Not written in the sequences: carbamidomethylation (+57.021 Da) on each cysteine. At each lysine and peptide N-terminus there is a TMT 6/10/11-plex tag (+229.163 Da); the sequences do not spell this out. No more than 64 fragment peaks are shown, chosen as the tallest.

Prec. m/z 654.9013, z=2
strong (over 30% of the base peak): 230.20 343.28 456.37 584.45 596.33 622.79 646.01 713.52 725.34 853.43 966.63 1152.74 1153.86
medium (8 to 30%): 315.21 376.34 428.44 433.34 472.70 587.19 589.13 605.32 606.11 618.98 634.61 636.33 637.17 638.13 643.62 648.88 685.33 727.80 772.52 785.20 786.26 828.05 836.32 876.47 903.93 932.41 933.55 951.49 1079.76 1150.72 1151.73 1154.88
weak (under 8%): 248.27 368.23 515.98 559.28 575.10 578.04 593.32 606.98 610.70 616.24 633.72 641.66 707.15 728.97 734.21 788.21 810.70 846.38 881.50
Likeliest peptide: IIQEYGK, 99%
PTMs: only the fixed ones
Formula: C55[13C]8H103N11[15N]2O16
Theoretical neutral mass: 1307.7855 Da
Mass error: +2.0 ppm
Matched intensity: 49%
Cleavages seen: 6 of 6
Observed mass: 1307.788 Da
Order not fixed by the main ion series: none
Fragment assignments: a1 at 315.21; b1 at 343.28; y1 at 376.34; a2 at 428.44; y2 at 433.34; b2 at 456.37; b3 at 584.45; y3 at 596.33; prec-H2O 2+ at 646.01; b4 at 713.52; y4 at 725.34; y5 at 853.43; b5 at 876.47; b6 at 933.55; y6 at 966.63

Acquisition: Species: Paratrimastix pyriformis. Enzyme: trypsin. MS2 spectra: CID, acquired on Orbitrap Fusion. Fragments were measured at unit resolution, so match them within 0.5 m/z.